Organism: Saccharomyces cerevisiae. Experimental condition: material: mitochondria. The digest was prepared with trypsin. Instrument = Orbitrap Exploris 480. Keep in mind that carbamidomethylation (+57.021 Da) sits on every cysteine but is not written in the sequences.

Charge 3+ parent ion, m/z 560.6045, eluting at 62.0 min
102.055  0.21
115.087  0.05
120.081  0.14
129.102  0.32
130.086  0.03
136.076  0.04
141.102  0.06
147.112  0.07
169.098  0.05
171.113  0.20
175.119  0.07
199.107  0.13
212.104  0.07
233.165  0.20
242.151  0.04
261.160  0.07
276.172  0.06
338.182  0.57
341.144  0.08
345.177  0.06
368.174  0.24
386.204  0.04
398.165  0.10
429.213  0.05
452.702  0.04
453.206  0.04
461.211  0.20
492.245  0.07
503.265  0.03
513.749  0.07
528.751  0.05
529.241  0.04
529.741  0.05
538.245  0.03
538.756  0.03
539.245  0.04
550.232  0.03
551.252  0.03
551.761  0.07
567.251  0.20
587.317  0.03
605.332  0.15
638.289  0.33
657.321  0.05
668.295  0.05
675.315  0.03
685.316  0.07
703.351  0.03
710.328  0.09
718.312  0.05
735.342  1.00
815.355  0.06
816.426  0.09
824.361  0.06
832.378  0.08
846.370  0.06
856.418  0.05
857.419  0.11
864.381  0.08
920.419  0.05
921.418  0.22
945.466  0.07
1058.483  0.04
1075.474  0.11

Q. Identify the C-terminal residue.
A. Arginine [R].

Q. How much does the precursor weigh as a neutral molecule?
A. The expression (m/z − 1.00728) × 3 evaluates to 1678.792 Da.

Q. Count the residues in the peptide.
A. It has 14 residues.

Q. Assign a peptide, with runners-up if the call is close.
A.
#1 IFKTDPNEPANDYR | 99%

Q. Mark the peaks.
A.
y1 175.119
y2 338.182
y3 453.206
y4 567.251
y5 638.289
y6 735.342
y6²⁺ 368.174
y7 864.381
y9 1075.474
y9²⁺ 538.245
y12²⁺ 710.328
b2 261.160
b5 605.332
b7 816.426
b8 945.466
y6-NH3 718.312
y7-H2O 846.370
y9-H2O²⁺ 529.241
b5-H2O 587.317
a2 233.165
int PA-CO 141.102
int PA 169.098
int PN 212.104
int FK 276.172
int PNE 341.144
int KTD 345.177
int PAND 398.165
int FKTD 492.245
E immonium 102.055
F immonium 120.081
Y immonium 136.076
y9-H2O²⁺ iso1 529.741